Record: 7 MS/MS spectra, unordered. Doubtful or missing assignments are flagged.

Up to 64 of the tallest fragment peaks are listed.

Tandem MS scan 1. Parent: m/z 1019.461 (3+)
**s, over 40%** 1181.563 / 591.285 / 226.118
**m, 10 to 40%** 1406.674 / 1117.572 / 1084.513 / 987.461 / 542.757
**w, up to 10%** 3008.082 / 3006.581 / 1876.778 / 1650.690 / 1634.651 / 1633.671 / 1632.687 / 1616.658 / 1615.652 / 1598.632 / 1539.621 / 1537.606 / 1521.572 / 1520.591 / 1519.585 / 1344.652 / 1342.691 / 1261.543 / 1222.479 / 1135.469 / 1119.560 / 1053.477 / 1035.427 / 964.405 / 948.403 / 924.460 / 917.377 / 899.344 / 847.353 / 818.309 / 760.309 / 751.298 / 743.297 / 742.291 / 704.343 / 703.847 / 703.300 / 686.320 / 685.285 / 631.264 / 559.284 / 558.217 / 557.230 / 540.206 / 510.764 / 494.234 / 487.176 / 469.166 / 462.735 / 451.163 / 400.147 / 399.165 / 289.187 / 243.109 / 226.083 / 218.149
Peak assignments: none
Suggested sequence: unassigned

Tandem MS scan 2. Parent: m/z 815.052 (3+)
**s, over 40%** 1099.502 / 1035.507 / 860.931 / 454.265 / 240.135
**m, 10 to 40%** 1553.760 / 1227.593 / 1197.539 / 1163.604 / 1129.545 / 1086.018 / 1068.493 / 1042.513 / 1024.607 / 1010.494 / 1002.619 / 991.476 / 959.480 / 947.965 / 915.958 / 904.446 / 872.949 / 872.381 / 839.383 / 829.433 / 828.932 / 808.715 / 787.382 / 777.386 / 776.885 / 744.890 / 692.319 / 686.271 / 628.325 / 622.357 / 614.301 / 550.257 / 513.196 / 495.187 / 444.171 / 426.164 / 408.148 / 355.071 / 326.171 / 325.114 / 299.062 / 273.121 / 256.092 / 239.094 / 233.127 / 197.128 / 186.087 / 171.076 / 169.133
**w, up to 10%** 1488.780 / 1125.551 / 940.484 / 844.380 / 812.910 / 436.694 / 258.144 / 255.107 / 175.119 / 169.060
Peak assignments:
- y1, 175.12
- y5, 692.32
- y6, 839.38
- y8, 1099.50
- y8^2, 550.26
- y9, 1227.59
- y9^2, 614.30
- y12^2, 776.89
- y14^2, 860.93
- y15^2, 904.45
- y16^2, 947.97
- y17^2, 991.48
- b2, 186.09
- b3, 273.12
- y5-CH4SO, 628.33
- y8-CH4SO, 1035.51
- y9-CH4SO, 1163.60
- y12-CH4SO, 1488.78
- y12-CH4SO^2, 744.89
- y14-CH4SO^2, 828.93
- y16-CH4SO^2, 915.96
- y17-CH4SO^2, 959.48
- b2-NH3, 169.06
- b3-H2O, 255.11
- b3-NH3, 256.09
- b5-NH3, 444.17
- b10-H2O, 872.38
- b12-H2O, 1068.49
- b13-H2O, 1197.54
- p-H2O^3, 808.72
- internal PV-CO, 169.13
- internal PV, 197.13
- internal EK-H2O, 240.14
- internal EK, 258.14
- internal PVE, 326.17
- internal PVEK, 454.27
- internal PAPVEK, 622.36
- y12^2 13C, 777.39
- y14-CH4SO^2 13C, 829.43
Suggested sequence: QGSSTSSSPAPVEKPYFPIC(+57.02)M(+15.99)R with an M+1 precursor, probability 0.99
Modified residues: carbamidomethylation on C20 and oxidation on M21; Formula: C105H164N28O35S2; Monoisotopic mass: 2441.1355 Da; Backbone bonds with an ion: 12 of 21

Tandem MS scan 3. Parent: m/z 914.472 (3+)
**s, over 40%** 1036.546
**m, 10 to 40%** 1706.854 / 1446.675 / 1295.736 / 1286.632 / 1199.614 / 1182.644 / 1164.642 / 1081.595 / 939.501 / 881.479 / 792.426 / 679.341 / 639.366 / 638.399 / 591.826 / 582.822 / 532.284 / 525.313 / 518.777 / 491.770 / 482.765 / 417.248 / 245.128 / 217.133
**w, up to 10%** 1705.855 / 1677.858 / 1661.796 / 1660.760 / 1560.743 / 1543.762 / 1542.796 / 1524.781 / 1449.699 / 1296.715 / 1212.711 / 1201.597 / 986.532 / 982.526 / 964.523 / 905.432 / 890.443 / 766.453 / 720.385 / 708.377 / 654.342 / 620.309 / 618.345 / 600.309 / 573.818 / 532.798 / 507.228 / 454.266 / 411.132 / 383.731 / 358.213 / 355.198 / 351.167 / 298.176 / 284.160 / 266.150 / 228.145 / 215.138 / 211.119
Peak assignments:
- y4, 417.25
- y6, 679.34
- y7, 792.43
- y8, 939.50
- y9, 1036.55
- y9^2, 518.78
- y10, 1199.61
- y10^2, 600.31
- y11, 1286.63
- y12, 1446.68
- b2, 228.15
- b5, 525.31
- b6, 638.40
- b7, 766.45
- b7^2, 383.73
- b8, 881.48
- b9, 982.53
- b9^2, 491.77
- b10, 1081.60
- b11, 1182.64
- b11^2, 591.83
- b12, 1295.74
- b14, 1542.80
- b15, 1705.86
- b2-NH3, 211.12
- b9-H2O, 964.52
- b9-H2O^2, 482.77
- b10-NH3^2, 532.80
- b11-H2O, 1164.64
- b11-H2O^2, 582.82
- b12-H2O^2, 639.37
- b14-H2O, 1524.78
- a15, 1677.86
- internal TL, 215.14
- internal PF-CO, 217.13
- internal PF, 245.13
- internal PSI, 298.18
- internal PFI, 358.21
- internal C(+57.02)SY, 411.13
- internal PFIFD, 620.31
- internal PSIIQD, 654.34
- b15 13C, 1706.85
Suggested sequence: ARPSIIQDTVTLC(+57.02)SYPFIFDAQAK, probability 0.99
Modified residues: carbamidomethylation on C13; Formula: C124H193N31O37S; Monoisotopic mass: 2740.3894 Da; Backbone bonds with an ion: 16 of 23

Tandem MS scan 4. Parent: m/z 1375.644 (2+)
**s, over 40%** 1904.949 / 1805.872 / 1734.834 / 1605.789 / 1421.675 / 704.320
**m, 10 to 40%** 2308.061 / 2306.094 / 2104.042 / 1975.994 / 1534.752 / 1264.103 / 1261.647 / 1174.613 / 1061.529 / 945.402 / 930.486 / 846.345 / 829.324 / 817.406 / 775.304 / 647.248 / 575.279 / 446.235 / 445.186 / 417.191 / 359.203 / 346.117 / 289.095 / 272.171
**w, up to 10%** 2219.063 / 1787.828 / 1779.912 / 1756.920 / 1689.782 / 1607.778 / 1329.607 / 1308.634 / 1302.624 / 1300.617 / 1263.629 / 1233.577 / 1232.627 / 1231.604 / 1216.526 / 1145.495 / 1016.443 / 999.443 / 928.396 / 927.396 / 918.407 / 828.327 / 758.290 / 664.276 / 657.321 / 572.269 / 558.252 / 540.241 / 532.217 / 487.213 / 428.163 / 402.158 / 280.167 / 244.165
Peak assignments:
- y2, 272.17
- y3, 359.20
- y4, 446.24
- y5, 575.28
- y6, 704.32
- y7, 817.41
- y8, 930.49
- y9, 1061.53
- y10, 1174.61
- y11, 1261.65
- y12, 1421.68
- y13, 1534.75
- y14, 1605.79
- y15, 1734.83
- y16, 1805.87
- y17, 1904.95
- y18, 1975.99
- y19, 2104.04
- y20, 2219.06
- y21, 2306.09
- y23^2, 1231.60
- b2, 289.10
- b3, 346.12
- b4, 445.19
- b5, 532.22
- b6, 647.25
- b7, 775.30
- b8, 846.35
- b9, 945.40
- b10, 1016.44
- b11, 1145.50
- b12, 1216.53
- b13, 1329.61
- y5-NH3, 558.25
- b4-NH3, 428.16
- b8-H2O, 828.33
- b8-NH3, 829.32
- b9-H2O, 927.40
- a4, 417.19
- internal SDQA, 402.16
Suggested sequence: C(+57.02)QGVSDQAVAEALC(+57.02)SIMLLEESSPR, probability 0.99
Modified residues: carbamidomethylation on C1 and carbamidomethylation on C14; Formula: C112H188N32O42S3; Monoisotopic mass: 2749.2721 Da; Backbone bonds with an ion: 22 of 24

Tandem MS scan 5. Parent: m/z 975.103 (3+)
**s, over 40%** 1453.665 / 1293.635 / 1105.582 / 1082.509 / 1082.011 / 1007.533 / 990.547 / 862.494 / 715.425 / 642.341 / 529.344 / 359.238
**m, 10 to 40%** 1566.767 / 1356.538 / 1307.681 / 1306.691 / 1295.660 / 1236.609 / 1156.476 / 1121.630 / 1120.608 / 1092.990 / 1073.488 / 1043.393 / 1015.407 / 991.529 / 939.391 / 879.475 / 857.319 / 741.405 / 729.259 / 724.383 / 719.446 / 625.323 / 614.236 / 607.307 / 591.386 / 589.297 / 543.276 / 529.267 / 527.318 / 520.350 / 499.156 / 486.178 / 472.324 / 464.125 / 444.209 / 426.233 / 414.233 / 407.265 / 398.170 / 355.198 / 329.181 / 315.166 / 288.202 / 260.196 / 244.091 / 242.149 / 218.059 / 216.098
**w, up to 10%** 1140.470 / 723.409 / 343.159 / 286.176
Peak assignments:
- y2, 288.20
- y3, 359.24
- y4, 472.32
- y5, 529.34
- y6, 715.43
- y7, 862.49
- y8, 990.55
- y9, 1105.58
- y10, 1236.61
- y11, 1293.64
- y12, 1453.67
- y13, 1566.77
- b3, 286.18
- b6, 607.31
- b9, 939.39
- b11, 1140.47
- b13, 1356.54
- b4-H2O, 355.20
- b5-H2O, 426.23
- b6-H2O, 589.30
- internal DQ-CO, 216.10
- internal GC(+57.02), 218.06
- internal GIA, 242.15
- internal DQ, 244.09
- internal NSEL, 444.21
- internal C(+57.02)GMD, 464.13
Suggested sequence: LATSAYDGC(+57.02)SNSELC(+57.02)GMDQFWGIALR with an M+1 precursor, probability 0.99
Modified residues: carbamidomethylation on C9 and carbamidomethylation on C15; Formula: C124H188N34O42S3; Monoisotopic mass: 2921.2782 Da; Backbone bonds with an ion: 16 of 25

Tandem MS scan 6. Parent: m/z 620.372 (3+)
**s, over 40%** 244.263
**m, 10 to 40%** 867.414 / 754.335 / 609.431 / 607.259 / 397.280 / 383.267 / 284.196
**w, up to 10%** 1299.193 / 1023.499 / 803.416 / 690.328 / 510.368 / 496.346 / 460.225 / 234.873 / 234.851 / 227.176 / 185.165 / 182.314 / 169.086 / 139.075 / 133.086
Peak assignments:
- y4, 460.23
- y5, 607.26
- y6, 754.34
- y7, 867.41
- y9, 1023.50
- b3, 284.20
- b4, 397.28
- b5, 510.37
- b6, 609.43
- y6-CH4SO, 690.33
- y7-CH4SO, 803.42
- internal VILG, 383.27
Suggested sequence: LGLLLVILGVIFM(+15.99)NGNR with an M+1 precursor, probability 0.99
Modified residues: oxidation on M13; Formula: C86H148N22O21S; Monoisotopic mass: 1857.0910 Da; Backbone bonds with an ion: 9 of 16

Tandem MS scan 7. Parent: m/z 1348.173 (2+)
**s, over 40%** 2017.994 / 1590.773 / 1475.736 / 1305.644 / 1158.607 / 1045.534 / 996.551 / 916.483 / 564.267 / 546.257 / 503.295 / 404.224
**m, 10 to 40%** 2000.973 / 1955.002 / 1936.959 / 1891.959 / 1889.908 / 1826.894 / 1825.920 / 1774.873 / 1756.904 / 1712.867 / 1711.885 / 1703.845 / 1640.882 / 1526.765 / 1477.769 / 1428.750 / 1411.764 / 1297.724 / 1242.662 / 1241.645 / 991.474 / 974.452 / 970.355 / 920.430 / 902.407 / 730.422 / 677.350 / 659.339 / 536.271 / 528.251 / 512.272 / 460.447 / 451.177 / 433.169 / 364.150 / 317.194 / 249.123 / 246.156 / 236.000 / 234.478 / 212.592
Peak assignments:
- y2, 246.16
- y3, 317.19
- y4, 404.22
- y5, 503.30
- y7, 730.42
- y9, 916.48
- y10, 1045.53
- y11, 1158.61
- y12, 1305.64
- y14, 1475.74
- y15, 1590.77
- y16, 1703.85
- y17, 1774.87
- y18, 1889.91
- y19, 2017.99
- b2, 249.12
- b3, 364.15
- b4, 451.18
- b5, 564.27
- b6, 677.35
- b8, 920.43
- b9, 991.47
- y12-CH4SO, 1241.65
- y14-CH4SO, 1411.76
- y15-CH4SO, 1526.77
- y17-H2O, 1756.90
- y18-CH4SO, 1825.92
- y19-NH3, 2000.97
- b4-H2O, 433.17
- b5-H2O, 546.26
- b6-H2O, 659.34
- b9-NH3, 974.45
- a5, 536.27
- y12-CH4SO 13C, 1242.66
- y18-CH4SO 13C, 1826.89
Suggested sequence: TFDSLIQDALDGLM(+15.99)LEGENIVSAAR with an M+1 precursor, probability 0.99
Modified residues: oxidation on M14; Formula: C115H188N30O42S; Monoisotopic mass: 2693.3218 Da; Backbone bonds with an ion: 19 of 24

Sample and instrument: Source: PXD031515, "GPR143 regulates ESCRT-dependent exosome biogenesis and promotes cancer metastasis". The sample was prepared from Homo sapiens. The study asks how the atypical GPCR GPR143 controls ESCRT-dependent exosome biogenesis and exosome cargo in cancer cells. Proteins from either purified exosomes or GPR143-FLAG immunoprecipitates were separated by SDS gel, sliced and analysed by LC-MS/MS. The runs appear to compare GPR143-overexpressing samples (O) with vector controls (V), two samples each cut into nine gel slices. Data acquired on Q Exactive.